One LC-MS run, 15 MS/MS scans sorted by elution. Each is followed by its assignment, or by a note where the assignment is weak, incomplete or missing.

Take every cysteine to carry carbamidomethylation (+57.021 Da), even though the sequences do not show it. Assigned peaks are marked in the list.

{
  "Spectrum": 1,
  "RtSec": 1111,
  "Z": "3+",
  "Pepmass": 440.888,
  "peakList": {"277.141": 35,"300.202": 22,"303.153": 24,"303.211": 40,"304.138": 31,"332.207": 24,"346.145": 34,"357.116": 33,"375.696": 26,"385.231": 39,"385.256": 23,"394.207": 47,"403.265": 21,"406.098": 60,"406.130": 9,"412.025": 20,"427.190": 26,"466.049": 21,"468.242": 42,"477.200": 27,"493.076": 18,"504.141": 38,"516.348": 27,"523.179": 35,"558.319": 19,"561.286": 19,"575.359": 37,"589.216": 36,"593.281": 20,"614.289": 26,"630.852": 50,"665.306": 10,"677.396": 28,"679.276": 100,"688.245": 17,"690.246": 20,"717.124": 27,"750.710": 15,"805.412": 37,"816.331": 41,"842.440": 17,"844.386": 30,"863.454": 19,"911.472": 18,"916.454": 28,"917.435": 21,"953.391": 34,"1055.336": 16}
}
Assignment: none found
Precursor neutral mass: 1319.642 Da

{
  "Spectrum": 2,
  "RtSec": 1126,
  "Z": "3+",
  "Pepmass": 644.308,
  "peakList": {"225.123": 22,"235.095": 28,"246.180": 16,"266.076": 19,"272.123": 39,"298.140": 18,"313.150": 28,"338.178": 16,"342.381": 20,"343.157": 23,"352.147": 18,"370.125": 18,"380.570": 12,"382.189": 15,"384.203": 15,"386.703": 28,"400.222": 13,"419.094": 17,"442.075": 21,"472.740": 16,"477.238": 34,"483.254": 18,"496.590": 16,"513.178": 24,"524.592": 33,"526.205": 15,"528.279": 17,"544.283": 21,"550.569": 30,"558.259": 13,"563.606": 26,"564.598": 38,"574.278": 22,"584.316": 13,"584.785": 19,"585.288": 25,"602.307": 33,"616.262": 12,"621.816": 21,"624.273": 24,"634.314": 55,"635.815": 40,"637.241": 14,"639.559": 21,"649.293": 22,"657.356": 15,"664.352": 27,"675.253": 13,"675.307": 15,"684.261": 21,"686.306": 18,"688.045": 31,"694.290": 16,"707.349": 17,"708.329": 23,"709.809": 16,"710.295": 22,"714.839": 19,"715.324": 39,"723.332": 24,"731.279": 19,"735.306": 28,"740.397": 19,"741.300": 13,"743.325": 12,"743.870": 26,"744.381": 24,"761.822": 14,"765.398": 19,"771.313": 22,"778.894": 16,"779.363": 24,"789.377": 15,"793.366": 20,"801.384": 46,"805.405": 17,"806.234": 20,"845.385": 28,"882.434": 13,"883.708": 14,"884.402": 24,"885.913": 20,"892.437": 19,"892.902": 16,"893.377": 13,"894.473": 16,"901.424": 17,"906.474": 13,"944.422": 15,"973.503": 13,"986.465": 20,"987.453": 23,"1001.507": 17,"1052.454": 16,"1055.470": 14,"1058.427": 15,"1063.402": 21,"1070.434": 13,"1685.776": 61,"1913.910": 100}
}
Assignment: no confident match
Precursor neutral mass: 1929.902 Da

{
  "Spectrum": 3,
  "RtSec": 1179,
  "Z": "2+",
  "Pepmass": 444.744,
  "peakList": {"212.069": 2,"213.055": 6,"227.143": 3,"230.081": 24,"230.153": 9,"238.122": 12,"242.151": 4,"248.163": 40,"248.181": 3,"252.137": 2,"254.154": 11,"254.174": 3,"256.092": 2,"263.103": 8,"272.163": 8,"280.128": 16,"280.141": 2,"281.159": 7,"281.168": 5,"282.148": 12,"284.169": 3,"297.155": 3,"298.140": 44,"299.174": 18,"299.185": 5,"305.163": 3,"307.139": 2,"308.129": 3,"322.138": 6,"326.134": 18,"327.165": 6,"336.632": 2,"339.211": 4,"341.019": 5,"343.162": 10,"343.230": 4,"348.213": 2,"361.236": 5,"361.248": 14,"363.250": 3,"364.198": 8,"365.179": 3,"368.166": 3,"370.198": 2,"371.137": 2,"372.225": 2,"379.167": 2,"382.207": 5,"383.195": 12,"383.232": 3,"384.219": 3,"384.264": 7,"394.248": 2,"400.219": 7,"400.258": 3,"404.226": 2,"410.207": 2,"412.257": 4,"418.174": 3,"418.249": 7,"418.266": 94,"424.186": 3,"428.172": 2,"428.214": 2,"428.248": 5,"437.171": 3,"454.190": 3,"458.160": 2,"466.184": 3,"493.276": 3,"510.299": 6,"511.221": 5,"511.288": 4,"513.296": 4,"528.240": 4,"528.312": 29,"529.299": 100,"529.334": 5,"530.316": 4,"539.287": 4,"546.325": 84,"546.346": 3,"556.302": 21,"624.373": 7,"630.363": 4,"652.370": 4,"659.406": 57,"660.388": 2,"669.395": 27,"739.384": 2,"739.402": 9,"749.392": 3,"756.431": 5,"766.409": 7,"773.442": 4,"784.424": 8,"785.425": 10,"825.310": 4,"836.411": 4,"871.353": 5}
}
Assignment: no peptide assigned
Precursor neutral mass: 887.473 Da

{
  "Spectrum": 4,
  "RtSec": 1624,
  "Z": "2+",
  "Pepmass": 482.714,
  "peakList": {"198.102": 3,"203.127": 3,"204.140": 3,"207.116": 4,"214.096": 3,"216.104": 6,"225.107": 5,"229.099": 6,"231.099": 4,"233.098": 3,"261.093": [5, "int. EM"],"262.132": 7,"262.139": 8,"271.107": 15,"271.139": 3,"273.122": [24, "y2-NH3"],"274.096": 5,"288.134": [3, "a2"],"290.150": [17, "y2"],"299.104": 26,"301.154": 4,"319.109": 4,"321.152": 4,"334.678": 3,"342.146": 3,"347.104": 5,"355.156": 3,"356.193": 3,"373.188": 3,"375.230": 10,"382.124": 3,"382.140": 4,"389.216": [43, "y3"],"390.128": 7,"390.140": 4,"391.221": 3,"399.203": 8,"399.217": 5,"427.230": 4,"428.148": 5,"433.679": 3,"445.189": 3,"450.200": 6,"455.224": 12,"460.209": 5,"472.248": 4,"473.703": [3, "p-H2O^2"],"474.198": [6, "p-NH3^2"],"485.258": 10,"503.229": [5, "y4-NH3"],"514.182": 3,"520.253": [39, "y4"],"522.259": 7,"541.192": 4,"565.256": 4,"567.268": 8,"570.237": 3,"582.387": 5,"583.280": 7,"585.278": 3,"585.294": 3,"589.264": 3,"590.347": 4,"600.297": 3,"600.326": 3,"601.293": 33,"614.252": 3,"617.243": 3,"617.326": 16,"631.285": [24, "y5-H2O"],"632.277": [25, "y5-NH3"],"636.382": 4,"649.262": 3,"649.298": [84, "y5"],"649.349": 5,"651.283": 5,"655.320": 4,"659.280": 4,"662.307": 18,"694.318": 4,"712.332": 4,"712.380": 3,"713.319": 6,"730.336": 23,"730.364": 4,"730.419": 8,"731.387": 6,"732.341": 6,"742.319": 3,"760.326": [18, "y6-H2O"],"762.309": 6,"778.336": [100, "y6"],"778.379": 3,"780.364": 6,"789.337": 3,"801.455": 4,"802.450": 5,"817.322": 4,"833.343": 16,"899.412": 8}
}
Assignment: WEEMVDR [0.95]
Modifications: none; Chemical formula: C41H61N11O14S; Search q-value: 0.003; Precursor neutral mass: 963.413 Da

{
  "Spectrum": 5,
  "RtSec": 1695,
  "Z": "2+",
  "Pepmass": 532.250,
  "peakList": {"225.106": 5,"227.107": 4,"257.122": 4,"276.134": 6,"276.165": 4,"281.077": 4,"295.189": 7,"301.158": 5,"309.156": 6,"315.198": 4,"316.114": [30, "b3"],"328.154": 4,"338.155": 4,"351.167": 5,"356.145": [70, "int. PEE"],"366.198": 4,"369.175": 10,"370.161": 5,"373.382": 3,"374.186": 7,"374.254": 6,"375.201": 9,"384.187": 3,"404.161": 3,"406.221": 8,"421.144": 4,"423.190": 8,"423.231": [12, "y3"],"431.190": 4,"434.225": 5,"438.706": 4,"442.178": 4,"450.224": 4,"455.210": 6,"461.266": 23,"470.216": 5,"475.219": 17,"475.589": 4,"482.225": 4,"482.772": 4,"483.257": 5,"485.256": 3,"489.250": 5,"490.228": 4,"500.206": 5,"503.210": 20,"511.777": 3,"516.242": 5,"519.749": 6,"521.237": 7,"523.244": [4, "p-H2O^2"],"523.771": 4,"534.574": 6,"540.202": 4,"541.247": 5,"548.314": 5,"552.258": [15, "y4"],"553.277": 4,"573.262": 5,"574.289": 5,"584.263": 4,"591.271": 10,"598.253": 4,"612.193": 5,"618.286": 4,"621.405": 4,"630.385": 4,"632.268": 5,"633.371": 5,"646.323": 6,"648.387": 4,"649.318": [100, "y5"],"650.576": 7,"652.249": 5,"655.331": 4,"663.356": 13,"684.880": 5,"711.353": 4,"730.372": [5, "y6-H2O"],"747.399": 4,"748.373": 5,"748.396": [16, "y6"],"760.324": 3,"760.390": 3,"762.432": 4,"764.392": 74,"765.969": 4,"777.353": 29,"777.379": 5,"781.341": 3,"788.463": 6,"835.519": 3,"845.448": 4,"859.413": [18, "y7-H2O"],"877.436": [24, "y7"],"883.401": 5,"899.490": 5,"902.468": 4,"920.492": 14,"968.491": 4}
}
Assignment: GEEVPEEFK [0.70] or none of these [0.30]
Precursor neutral mass: 1062.485 Da

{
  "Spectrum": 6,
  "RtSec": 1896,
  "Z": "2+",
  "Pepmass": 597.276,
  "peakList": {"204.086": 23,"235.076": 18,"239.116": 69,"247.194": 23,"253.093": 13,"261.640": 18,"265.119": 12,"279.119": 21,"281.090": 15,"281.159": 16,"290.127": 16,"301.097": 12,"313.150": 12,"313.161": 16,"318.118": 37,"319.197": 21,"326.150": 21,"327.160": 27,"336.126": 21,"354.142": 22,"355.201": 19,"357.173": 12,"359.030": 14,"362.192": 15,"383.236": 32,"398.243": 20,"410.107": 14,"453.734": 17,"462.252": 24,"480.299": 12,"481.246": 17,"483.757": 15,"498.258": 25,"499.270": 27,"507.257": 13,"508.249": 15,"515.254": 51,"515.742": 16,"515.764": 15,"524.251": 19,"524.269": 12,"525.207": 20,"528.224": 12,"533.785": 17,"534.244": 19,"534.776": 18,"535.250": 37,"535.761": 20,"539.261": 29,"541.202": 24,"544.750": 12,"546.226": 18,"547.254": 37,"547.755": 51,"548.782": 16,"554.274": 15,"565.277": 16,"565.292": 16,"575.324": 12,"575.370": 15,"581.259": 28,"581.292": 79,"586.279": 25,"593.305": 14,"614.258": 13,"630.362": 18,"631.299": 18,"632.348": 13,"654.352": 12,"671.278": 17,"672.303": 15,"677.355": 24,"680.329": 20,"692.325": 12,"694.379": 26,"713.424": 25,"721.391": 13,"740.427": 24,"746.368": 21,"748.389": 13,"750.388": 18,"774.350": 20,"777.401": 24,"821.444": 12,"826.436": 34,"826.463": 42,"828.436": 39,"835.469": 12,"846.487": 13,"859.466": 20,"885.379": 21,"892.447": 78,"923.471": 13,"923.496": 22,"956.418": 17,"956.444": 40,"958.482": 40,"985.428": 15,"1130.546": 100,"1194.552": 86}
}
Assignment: no peptide assigned
Precursor neutral mass: 1192.537 Da

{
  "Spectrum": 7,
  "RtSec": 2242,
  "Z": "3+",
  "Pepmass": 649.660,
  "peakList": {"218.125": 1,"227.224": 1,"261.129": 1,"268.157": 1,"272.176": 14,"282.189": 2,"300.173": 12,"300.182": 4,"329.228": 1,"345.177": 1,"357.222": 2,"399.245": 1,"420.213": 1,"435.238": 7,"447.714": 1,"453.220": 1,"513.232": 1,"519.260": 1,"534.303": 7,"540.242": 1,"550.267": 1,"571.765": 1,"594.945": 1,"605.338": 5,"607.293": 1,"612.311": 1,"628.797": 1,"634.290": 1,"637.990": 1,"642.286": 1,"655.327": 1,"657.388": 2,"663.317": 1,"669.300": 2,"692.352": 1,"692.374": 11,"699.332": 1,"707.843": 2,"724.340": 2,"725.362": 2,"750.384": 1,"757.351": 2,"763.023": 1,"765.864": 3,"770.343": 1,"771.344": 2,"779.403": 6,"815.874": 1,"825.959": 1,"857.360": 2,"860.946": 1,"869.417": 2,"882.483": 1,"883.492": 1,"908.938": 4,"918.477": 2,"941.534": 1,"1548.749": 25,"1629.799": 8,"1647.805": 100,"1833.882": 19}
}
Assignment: unassigned
Precursor neutral mass: 1945.958 Da

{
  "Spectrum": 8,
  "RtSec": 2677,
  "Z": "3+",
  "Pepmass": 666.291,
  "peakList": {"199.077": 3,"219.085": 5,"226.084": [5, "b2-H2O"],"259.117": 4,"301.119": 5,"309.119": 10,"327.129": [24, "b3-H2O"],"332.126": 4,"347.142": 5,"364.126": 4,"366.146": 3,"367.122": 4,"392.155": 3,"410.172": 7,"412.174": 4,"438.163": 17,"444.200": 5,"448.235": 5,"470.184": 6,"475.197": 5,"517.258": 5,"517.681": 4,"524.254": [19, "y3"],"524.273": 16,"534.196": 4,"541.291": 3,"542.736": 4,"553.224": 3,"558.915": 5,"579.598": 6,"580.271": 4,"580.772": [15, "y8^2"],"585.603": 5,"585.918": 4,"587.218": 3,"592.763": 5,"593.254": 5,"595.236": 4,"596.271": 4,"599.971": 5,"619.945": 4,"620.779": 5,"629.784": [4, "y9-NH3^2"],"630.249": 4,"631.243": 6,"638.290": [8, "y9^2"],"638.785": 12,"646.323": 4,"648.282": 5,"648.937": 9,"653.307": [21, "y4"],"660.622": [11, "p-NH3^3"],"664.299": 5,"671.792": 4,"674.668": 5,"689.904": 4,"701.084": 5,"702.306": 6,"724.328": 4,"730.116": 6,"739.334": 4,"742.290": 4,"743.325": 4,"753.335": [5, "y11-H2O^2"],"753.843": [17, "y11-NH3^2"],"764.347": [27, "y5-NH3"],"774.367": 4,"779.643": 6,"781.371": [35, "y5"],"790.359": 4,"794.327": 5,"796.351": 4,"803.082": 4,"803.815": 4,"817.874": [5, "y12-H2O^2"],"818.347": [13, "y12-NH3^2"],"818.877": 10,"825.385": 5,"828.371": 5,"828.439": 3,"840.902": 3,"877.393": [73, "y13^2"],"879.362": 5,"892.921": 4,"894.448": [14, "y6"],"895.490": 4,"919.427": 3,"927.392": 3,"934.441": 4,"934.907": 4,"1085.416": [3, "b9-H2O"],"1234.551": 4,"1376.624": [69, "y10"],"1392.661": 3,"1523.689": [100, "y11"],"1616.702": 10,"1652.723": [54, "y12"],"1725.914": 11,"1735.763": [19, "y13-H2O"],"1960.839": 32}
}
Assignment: ENTEFTDHELQEWYR [0.99]
Modifications: none; Chemical formula: C88H121N23O31; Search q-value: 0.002; Precursor neutral mass: 1995.851 Da

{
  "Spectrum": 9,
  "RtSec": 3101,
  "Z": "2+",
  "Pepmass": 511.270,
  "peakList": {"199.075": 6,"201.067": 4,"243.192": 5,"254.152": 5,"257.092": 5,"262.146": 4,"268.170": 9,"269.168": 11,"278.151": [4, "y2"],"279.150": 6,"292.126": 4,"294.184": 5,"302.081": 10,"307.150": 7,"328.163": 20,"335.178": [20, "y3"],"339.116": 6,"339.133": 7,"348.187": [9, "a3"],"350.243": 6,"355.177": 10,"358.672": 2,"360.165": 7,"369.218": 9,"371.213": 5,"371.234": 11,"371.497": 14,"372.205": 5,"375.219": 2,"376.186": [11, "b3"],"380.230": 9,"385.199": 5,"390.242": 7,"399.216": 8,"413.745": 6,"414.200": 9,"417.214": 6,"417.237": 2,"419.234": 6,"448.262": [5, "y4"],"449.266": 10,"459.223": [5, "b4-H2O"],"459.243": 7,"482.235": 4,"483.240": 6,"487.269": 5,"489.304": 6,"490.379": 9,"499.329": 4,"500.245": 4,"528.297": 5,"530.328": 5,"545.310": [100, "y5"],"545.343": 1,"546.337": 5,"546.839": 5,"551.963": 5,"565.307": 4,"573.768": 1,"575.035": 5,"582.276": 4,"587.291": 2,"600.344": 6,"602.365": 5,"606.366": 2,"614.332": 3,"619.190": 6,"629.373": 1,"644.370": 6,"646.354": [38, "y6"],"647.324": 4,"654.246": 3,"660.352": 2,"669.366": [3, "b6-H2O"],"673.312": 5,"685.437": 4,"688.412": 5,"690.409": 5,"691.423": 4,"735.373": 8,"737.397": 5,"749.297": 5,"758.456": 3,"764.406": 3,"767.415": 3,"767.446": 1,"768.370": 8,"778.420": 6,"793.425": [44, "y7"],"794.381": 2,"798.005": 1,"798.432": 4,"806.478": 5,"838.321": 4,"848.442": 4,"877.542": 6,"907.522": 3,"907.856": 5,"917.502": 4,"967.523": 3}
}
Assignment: DLFTPIGMK [0.90]
Modifications: none; Chemical formula: C47H76N10O13S; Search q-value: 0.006; Precursor neutral mass: 1020.525 Da

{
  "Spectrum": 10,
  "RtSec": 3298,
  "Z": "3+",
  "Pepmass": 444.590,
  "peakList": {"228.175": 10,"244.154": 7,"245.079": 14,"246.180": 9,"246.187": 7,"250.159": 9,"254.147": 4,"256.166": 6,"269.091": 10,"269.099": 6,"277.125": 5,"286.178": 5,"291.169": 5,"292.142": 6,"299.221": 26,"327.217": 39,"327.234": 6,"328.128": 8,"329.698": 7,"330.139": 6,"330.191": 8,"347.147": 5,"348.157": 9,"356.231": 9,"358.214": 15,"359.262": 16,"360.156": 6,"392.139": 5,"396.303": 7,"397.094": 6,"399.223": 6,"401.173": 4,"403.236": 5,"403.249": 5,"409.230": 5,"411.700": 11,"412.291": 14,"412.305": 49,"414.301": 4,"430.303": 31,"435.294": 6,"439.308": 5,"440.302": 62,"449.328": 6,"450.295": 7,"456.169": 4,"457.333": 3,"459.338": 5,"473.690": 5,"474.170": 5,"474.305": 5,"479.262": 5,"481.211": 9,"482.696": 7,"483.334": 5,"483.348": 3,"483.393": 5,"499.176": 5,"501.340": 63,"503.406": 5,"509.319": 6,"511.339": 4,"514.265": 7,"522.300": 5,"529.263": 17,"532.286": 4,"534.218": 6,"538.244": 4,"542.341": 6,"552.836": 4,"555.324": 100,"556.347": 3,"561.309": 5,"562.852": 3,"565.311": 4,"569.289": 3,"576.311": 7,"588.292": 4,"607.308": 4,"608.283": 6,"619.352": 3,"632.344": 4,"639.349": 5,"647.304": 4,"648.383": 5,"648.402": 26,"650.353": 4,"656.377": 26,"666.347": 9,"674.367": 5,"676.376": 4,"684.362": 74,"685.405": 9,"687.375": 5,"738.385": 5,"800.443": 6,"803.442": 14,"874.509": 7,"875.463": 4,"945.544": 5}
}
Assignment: no reliable match
Precursor neutral mass: 1330.748 Da

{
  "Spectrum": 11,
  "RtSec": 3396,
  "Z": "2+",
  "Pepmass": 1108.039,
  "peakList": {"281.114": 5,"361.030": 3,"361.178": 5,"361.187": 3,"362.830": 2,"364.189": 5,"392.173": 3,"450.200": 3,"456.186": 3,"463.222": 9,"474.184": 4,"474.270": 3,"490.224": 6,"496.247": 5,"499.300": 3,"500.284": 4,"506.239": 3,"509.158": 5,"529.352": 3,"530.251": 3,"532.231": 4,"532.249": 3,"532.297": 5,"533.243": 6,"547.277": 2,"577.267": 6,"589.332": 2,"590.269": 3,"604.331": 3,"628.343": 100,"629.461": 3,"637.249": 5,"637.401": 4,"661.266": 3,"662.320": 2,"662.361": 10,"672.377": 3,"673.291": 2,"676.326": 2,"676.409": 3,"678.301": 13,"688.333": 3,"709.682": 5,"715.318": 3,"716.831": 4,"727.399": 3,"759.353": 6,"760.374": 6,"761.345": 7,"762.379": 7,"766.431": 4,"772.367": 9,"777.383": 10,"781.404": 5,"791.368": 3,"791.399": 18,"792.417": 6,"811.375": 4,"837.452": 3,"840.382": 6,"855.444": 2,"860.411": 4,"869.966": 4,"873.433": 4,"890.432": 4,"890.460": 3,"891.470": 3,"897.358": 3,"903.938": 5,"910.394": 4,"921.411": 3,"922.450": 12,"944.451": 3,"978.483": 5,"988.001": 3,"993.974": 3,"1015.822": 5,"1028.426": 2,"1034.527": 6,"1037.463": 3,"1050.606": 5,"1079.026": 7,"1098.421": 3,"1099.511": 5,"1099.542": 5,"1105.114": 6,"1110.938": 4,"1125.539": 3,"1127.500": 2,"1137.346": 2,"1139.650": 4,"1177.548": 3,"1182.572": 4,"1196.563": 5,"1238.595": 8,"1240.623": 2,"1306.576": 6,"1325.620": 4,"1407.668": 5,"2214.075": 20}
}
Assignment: no confident match
Precursor neutral mass: 2214.063 Da
Several fragments fit a peptide of similar m/z: DLYANTVLSGGSTM(ox)YPGIADR (2+), giving 463.222 [b4], 474.270 [y4], 628.343 [y6], 777.383 [b7], 890.460 [b8]

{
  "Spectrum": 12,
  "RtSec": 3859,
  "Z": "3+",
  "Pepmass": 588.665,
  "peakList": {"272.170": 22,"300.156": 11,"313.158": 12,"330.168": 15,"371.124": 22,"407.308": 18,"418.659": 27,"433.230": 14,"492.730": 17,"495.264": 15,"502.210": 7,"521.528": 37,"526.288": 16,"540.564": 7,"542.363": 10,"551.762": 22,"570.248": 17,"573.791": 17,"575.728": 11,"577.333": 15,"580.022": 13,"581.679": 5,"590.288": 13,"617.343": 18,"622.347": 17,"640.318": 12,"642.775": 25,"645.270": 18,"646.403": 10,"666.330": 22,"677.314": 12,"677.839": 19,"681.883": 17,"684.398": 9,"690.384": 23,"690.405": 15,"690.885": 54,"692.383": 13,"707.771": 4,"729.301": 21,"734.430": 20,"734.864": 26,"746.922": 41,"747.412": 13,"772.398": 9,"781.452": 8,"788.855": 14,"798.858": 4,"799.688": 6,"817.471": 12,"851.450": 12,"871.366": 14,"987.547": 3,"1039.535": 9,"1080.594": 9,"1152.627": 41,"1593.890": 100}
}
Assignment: not identified
Precursor neutral mass: 1762.973 Da

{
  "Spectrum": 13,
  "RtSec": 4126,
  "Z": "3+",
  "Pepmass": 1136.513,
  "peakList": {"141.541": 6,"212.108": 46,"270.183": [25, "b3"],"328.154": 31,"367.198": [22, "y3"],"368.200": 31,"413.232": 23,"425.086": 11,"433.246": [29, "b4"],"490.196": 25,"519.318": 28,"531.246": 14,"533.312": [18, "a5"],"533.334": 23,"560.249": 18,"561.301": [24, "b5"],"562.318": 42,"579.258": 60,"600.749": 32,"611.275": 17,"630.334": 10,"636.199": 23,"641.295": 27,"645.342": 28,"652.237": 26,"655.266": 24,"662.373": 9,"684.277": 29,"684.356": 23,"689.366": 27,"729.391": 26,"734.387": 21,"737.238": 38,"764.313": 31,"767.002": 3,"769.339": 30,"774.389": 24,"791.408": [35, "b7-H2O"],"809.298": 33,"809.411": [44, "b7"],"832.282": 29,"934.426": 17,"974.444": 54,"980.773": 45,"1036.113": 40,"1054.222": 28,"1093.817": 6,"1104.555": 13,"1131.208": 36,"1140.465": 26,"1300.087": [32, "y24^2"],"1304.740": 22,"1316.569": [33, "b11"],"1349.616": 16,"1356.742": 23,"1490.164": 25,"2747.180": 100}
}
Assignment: GVLYQTFCDMTTAGGGWTLVASVHENNMYGK [0.60] or none of these [0.40]
Precursor neutral mass: 3406.517 Da

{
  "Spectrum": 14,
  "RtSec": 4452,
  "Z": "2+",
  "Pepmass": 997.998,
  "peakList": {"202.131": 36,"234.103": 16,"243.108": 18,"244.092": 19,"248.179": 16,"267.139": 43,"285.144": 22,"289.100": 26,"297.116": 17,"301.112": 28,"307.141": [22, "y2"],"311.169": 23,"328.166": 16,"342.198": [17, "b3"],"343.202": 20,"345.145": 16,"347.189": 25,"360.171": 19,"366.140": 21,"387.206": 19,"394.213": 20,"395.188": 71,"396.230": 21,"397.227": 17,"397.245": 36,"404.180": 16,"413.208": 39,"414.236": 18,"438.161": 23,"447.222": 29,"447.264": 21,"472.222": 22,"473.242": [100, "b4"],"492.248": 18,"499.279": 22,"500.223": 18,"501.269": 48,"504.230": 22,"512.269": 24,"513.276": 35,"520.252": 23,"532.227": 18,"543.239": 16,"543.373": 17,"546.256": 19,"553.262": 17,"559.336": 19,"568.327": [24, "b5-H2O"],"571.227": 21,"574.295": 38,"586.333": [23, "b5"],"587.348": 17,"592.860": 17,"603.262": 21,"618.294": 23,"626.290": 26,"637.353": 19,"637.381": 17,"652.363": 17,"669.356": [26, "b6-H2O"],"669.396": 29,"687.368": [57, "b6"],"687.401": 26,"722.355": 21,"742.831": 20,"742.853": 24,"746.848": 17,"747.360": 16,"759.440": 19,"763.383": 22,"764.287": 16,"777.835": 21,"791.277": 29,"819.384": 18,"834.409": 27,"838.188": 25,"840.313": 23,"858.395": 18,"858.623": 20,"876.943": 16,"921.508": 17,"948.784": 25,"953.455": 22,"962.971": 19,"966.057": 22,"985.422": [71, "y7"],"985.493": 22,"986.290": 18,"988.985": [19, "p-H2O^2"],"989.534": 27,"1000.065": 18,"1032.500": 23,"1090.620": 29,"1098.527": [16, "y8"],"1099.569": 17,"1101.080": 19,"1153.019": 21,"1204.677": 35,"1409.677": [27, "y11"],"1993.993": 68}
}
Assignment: LDLMITPLLLNYCQCK [0.40] or none of these [0.60]
Precursor neutral mass: 1993.981 Da

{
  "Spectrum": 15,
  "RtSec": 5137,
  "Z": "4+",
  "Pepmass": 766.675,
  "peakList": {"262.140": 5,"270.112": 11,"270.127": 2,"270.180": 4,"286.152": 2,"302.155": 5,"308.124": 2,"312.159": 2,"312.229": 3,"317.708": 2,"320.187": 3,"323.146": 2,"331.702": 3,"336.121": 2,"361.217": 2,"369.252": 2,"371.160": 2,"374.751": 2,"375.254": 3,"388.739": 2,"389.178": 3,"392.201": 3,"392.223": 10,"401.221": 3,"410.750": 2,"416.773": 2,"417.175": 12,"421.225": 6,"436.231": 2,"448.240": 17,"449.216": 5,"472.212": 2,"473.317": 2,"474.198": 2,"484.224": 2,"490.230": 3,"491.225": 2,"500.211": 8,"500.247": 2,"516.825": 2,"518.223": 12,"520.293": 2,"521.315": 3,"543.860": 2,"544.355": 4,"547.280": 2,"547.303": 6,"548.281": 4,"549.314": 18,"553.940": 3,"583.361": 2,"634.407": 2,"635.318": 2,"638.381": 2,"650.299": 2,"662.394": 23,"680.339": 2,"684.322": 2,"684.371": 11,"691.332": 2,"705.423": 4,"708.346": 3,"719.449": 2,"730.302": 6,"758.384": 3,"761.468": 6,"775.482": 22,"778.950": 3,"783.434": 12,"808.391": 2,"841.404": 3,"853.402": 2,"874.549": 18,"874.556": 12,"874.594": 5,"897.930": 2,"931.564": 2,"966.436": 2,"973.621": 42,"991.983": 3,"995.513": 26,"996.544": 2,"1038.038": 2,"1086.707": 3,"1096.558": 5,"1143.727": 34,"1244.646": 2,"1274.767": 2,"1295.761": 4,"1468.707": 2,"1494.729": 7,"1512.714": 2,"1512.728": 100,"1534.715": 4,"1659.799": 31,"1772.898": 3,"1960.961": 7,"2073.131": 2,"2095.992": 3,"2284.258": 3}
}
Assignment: no peptide assigned
Precursor neutral mass: 3062.671 Da

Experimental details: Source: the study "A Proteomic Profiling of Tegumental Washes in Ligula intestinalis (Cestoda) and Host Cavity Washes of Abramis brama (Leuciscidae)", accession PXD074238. Washes in PBS with protease inhibitors; SDS lysis, TCEP reduction, chloroacetamide alkylation, S-Trap trypsin digestion; nano-LC on Aurora C18 column, 70-min gradient; timsTOF Pro positive-mode DDA-PASEF. Conditions of this sample: extract: PBS wash with protease inhibitors. Protease: trypsin. Mass spectrometer used: timsTOF Pro.